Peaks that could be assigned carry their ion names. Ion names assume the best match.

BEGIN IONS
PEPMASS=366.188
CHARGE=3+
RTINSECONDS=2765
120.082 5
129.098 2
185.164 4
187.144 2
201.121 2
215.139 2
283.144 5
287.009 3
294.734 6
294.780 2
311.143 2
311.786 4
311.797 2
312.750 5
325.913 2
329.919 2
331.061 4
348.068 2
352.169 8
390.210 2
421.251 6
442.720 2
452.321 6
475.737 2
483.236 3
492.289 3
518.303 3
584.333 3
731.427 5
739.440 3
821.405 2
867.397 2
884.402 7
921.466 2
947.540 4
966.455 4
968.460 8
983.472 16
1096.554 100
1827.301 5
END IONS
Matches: no peptide assigned
Observed mass: 1095.542 Da

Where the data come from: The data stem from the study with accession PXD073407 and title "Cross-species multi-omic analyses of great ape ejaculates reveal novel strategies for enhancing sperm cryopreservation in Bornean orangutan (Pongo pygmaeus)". The study's record names Pan troglodytes and Pongo pygmaeus. Conditions of this sample: material: sperm cells. Digest: trypsin. The measurements were made on Orbitrap Fusion.